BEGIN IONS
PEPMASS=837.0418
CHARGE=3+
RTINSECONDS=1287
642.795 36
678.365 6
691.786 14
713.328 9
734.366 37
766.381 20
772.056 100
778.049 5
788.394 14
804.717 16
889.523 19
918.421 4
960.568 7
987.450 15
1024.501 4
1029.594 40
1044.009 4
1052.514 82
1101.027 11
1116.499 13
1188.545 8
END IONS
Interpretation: LPPRQPTVAS(+79.97)PAES(+79.97)DEENRQK
How sure: 0.90
Elemental formula: C98H163N31O42P2
Intensity explained: 32%
Cleavages seen: 4 of 20
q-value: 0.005
From protein: DNA-binding protein SATB1 (SATB1, Q01826)
Location: 624-644
Organism: Homo sapiens
Precursor neutral mass: 2508.104 Da
Residues the ladder does not order: L1-V8, P11-S14, D15-K21
Peaks accounted for: 918.421 y7+, 691.786 y11++, 889.523 b8+, 960.568 b9+, 987.450 y8-H3PO4+, 1116.499 y9-H3PO4+, 642.795 y11-H3PO4++, 1029.594 b10-H3PO4+

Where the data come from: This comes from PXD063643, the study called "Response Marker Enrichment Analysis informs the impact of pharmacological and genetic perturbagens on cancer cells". Sample: Homo sapiens. Recorded for this sample: strain: MV4-11; material: acute myeloid leukaemia cell line cells; health: acute myeloid leukaemia; treatment: cytarabine; dose: 2 µM; time: 24 h; extract: phosphopeptide enrichment (TiO2). Protein cleavage by trypsin. Measured on Q Exactive.